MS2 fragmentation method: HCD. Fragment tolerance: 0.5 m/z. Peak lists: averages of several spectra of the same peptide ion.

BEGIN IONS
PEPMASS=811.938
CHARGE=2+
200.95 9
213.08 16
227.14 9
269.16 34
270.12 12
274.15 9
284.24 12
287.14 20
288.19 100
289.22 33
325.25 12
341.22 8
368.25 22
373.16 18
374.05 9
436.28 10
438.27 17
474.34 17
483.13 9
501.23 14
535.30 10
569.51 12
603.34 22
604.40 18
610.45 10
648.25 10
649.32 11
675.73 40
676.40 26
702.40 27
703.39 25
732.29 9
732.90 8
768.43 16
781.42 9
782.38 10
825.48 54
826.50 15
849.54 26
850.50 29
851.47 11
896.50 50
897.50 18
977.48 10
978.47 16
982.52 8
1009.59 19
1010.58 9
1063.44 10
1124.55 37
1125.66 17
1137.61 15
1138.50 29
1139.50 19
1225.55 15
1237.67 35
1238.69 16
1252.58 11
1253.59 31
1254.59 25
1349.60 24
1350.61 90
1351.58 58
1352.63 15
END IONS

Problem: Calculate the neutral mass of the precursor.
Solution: Computed: 1621.861 Da. Method: (m/z − 1.00728) × 2.

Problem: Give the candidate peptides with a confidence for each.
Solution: GQTVLDLAGGTGDL[Label:13C(6)]TAK
ID confidence: 99%

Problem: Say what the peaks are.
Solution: 269.16 b3-H2O | 287.14 b3 | 368.25 b4-H2O | 438.27 y4 | 535.30 y5-H2O | 610.45 y6 | 768.43 y8 | 781.42 b8-NH3 | 825.48 y9 | 826.50 y9 iso1 | 896.50 y10 | 897.50 y10 iso1 | 1009.59 y11 | 1010.58 y11 iso1 | 1124.55 y12 | 1125.66 y12 iso1 | 1237.67 y13 | 1238.69 y13 iso1

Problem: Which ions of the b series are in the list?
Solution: b3.

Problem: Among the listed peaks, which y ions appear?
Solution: y4, y6, y8, y9, y10, y11, y12 and y13.

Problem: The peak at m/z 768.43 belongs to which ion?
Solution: Identity of m/z 768.43: y8 - the last 8 residues (GTGDLTAK), charge 1+.

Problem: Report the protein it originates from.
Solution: Ubiquinone/menaquinone biosynthesis C-methyltransferase UbiE (ubiE, P0A887), residues 64 to 80.